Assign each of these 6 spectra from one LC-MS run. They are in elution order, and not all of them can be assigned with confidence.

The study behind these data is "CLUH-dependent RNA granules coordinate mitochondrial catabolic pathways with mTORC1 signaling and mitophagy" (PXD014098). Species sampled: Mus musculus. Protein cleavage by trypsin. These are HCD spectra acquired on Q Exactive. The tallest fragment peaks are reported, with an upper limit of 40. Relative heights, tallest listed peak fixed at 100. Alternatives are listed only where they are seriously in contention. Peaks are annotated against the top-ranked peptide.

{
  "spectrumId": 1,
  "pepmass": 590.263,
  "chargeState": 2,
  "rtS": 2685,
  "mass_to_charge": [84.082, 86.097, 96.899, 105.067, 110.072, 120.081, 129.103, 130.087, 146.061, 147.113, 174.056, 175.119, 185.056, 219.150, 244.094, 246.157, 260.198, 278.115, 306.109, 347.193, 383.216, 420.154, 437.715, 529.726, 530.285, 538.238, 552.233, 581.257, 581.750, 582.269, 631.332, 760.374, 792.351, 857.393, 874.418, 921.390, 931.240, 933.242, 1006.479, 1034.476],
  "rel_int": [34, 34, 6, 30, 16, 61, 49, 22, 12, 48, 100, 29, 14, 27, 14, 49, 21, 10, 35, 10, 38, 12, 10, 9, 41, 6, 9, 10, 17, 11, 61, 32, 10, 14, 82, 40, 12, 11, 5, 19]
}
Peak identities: 175.12 -> y1 +R; 246.16 -> y2 +A; 383.22 -> y3 +H; 530.29 -> y4 +F; 631.33 -> y5 +T; 760.37 -> y6 +E; 874.42 -> y7 +N; 437.72 -> y7++; 306.11 -> b2 +SW(diox); 420.15 -> b3 +N; 857.39 -> y7-NH3; 538.24 -> y8-NH3++; 278.12 -> a2; 581.26 -> p-H2O++; 581.75 -> p-NH3++; 244.09 -> internal-NE; 110.07 -> imm. H; 120.08 -> imm. F
Leading candidate: SW(diox)NETFHAR
Match confidence: 0.90

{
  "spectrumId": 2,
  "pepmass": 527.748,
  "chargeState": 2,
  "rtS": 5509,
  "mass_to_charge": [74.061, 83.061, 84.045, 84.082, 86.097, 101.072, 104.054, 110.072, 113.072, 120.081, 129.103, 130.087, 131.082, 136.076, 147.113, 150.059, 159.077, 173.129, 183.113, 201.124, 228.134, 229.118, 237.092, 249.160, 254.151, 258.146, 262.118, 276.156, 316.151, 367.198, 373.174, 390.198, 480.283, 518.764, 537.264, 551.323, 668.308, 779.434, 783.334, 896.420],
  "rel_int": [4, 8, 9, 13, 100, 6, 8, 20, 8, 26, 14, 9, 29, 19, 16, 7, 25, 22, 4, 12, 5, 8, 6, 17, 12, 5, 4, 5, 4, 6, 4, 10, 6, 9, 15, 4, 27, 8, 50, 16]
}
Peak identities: 147.11 -> y1 +K; 276.16 -> y2 +Q(deam); 390.20 -> y3 +N; 537.26 -> y4 +F; 668.31 -> y5 +M; 783.33 -> y6 +D; 896.42 -> y7 +L; 159.08 -> b2 +AS; 129.10 -> y1-H2O; 130.09 -> y1-NH3; 258.15 -> y2-H2O; 373.17 -> y3-NH3; 254.15 -> b3-H2O; 131.08 -> a2; 173.13 -> internal-SL-CO; 183.11 -> internal-SL-H2O; 201.12 -> internal-SL; 229.12 -> internal-LD; 262.12 -> internal-FN; 316.15 -> internal-SLD; 84.08 -> imm. K-NH3; 86.10 -> imm. L/I; 104.05 -> imm. M; 120.08 -> imm. F
Leading candidate: ASLDMFNQ(deam)K
Match confidence: 0.98

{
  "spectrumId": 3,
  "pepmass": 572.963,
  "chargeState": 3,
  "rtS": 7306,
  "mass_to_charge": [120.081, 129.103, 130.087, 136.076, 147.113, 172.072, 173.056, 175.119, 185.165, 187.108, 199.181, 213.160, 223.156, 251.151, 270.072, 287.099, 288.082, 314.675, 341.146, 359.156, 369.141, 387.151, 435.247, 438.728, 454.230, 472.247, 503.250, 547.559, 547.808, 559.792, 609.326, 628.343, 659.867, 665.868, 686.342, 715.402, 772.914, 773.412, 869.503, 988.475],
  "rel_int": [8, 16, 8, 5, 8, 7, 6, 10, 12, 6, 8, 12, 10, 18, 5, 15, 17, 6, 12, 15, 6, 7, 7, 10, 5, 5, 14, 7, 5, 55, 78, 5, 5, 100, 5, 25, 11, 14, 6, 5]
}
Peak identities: 175.12 -> y1 +R; 438.73 -> y7++; 503.25 -> y8++ +E; 559.79 -> y9++ +I; 609.33 -> y10++ +V; 665.87 -> y11++ +L; 715.40 -> y12++ +V; 772.91 -> y13++ +D; 173.06 -> b2 +GN(deam); 288.08 -> b3 +D; 387.15 -> b4 +V; 270.07 -> b3-H2O; 369.14 -> b4-H2O; 359.16 -> a4; 185.17 -> internal-VL-CO; 213.16 -> internal-VL; 773.41 -> y13++ isotope
Leading candidate: GN(deam)DVLVIEC(cam)NLRASR
Match confidence: 0.95

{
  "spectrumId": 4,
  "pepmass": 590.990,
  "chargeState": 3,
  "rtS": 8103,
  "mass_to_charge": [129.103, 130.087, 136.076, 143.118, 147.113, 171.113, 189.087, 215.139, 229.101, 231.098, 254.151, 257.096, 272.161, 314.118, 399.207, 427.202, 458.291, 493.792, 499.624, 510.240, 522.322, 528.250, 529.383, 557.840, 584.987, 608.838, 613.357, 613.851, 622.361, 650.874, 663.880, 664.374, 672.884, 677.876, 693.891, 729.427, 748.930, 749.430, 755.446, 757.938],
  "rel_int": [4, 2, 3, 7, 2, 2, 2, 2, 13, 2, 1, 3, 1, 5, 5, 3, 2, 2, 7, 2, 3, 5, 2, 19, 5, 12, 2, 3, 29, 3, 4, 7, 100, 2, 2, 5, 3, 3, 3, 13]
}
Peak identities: 147.11 -> y1 +K; 529.38 -> y4 +LRL; 458.29 -> y7++ +TRE; 522.32 -> y8++ +Q; 557.84 -> y9++ +A; 622.36 -> y10++ +E; 672.88 -> y11++ +T; 729.43 -> y12++ +L; 757.94 -> y13++ +G; 257.10 -> b2 +C(pyrocam)L; 314.12 -> b3 +G; 427.20 -> b4 +L; 528.25 -> b5 +T; 129.10 -> y1-H2O; 130.09 -> y1-NH3; 613.36 -> y10-H2O++; 613.85 -> y10-NH3++; 663.88 -> y11-H2O++; 664.37 -> y11-NH3++; 748.93 -> y13-H2O++; 749.43 -> y13-NH3++; 510.24 -> b5-H2O; 229.10 -> a2; 399.21 -> a4; 584.99 -> p-H2O+++; 143.12 -> internal-LG-CO; 171.11 -> internal-LG; 215.14 -> internal-LT; 231.10 -> internal-TE; 254.15 -> internal-GLT-H2O; 272.16 -> internal-GLT
Leading candidate: C(pyrocam)LGLTEAQTRELRLK
Match confidence: 0.75

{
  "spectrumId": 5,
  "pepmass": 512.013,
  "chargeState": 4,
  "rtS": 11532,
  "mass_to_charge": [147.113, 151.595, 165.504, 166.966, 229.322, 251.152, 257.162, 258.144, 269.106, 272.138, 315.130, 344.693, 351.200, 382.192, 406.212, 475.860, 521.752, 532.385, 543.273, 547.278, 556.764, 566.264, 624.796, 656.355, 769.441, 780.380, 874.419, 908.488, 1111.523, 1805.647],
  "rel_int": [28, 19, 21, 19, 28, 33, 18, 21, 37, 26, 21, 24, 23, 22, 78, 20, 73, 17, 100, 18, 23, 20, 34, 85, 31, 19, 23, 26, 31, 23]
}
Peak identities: 147.11 -> y1 +K; 406.21 -> y3 +MQ; 543.27 -> y4 +H; 272.14 -> y4++; 656.36 -> y5 +I; 769.44 -> y6 +L; 521.75 -> b9++; 547.28 -> b14+++; 257.16 -> y2-H2O; 258.14 -> y2-NH3; 1111.52 -> b10-H2O; 251.15 -> internal-IH; 269.11 -> internal-HM; 382.19 -> internal-IHM
Leading candidate: PNSPRDFIDSFLIHMQK
Match confidence: 0.90

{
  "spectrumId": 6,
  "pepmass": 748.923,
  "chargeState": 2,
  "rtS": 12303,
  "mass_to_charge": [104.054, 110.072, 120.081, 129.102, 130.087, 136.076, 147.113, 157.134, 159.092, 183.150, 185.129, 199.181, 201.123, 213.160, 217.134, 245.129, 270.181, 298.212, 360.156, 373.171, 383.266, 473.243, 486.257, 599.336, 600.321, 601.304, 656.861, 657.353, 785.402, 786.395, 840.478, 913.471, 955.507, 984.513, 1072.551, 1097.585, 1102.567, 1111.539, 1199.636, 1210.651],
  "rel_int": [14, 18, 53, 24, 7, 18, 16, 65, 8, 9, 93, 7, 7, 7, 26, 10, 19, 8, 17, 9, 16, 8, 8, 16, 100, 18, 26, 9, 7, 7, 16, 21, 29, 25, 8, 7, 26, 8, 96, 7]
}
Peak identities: 147.11 -> y1 +K; 373.17 -> y3 +D(-h2o)E; 486.26 -> y4 +I; 599.34 -> y5 +I; 840.48 -> y7 +LQ; 955.51 -> y8 +D; 1102.57 -> y9 +F; 1199.64 -> y10 +P; 600.32 -> y10++; 656.86 -> y11++ +L; 185.13 -> b2 +AI; 298.21 -> b3 +L; 657.35 -> b6 +PFD; 129.10 -> y1-H2O; 130.09 -> y1-NH3; 157.13 -> a2; 217.13 -> internal-PF-CO; 245.13 -> internal-PF; 360.16 -> internal-PFD; 120.08 -> imm. F
Leading candidate: AILPFDLQIID(-h2o)EK
Match confidence: 0.70
Close rivals: AILPFDLQIIDE(-h2o)K (confidence 0.20)
The fragments leave the site open.